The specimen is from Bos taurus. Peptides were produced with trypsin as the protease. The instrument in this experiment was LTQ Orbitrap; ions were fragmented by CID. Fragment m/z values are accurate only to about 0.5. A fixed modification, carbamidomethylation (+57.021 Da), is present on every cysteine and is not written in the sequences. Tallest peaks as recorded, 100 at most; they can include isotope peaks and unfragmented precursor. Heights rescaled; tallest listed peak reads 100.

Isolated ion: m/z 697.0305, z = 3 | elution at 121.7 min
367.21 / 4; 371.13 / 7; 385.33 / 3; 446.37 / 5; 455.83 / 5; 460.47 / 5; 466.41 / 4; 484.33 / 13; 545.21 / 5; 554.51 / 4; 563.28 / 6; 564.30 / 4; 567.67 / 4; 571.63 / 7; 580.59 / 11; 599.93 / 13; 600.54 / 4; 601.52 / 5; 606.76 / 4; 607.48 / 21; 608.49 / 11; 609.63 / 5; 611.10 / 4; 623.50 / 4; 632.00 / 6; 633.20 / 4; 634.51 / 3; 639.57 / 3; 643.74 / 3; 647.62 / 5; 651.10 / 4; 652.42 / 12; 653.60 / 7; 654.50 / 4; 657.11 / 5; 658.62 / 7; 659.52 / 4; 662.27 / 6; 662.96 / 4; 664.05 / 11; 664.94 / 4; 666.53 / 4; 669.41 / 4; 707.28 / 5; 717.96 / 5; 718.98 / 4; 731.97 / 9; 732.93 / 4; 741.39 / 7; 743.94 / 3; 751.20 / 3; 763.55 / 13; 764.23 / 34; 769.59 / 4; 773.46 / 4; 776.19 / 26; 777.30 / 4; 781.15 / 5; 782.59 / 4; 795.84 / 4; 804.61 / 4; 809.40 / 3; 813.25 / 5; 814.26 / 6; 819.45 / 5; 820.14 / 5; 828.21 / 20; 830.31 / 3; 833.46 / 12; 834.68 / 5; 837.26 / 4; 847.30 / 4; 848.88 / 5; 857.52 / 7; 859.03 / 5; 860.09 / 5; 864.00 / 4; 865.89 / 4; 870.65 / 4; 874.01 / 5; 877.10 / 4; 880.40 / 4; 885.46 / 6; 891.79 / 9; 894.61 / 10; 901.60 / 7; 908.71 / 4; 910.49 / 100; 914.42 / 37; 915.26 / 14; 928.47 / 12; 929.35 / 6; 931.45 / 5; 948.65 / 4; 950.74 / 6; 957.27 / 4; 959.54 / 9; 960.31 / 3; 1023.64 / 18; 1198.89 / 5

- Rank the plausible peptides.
  SSIFQISKPPLQTGDWER (confident)

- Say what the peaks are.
  y13(2+) 764.23, y14(2+) 828.21, y10(2+) or b11(2+) 599.93, y6 or b7 763.55, y11(2+) or b12(2+) 664.05, b8 or y7 891.79